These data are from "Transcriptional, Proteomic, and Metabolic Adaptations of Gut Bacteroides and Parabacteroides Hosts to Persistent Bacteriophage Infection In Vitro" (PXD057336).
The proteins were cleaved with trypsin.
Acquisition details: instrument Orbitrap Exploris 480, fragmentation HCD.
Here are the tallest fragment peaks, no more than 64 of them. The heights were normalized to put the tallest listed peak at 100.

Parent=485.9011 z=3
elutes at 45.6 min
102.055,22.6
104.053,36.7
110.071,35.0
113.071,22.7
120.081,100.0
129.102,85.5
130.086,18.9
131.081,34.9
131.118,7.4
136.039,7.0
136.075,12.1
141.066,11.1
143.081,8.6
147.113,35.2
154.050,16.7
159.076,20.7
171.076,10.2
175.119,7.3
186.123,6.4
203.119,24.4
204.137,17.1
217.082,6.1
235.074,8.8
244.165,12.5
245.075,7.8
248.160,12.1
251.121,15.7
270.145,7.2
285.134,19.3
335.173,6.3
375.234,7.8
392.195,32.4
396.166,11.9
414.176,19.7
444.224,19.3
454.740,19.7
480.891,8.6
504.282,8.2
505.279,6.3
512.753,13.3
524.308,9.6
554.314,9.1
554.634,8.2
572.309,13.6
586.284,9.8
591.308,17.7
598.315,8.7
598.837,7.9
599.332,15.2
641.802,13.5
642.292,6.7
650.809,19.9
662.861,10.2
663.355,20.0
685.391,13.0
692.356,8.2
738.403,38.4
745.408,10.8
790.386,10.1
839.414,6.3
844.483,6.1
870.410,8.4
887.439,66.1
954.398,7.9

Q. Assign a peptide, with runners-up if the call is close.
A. MNNKEFTSELSR
Probability: 99%

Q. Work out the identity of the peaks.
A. {"y1": 175.119, "y3": 375.234, "y5": 591.308, "y6": 692.356, "immonium E": 102.055, "immonium M": 104.053, "immonium F": 120.081}
Further peaks fit a co-eluting peptide: GTEFHPGNNIGMGK, 3+, precursor 486.90. Ions: y1 147.113, b2 159.076, y3 335.173, y4 392.195, y5 505.279, y8 790.386, y9 887.439, b9 954.398